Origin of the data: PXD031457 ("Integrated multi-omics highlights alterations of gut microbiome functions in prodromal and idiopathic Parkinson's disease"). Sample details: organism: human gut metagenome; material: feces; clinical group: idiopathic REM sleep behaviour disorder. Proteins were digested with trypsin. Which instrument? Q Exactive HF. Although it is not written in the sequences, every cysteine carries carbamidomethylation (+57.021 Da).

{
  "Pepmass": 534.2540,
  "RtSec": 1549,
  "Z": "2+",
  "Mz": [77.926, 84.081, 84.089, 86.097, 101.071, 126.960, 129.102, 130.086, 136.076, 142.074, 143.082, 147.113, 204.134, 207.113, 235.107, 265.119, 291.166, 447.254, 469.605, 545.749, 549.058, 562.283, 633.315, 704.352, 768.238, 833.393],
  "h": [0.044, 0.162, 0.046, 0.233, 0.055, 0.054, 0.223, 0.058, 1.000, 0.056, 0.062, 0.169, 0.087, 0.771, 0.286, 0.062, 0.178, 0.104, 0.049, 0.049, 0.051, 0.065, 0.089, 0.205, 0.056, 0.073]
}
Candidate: AYEAADGVSGK [99%]
Calculated mass: 1066.4931 Da
Intensity explained: 82%
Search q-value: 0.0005
Stretches of unproven order: A1-Y2, G7-V8
Annotation: y_1 = 147.113; y_2 = 204.134; y_3 = 291.166; y_5 = 447.254; y_6 = 562.283; y_7 = 633.315; y_8 = 704.352; y_9 = 833.393; b_2 = 235.107; y_1-H2O = 129.102; y_1-NH3 = 130.086; a_2 = 207.113; int(AA) = 143.082; imm K-NH3 = 84.081; imm Y = 136.076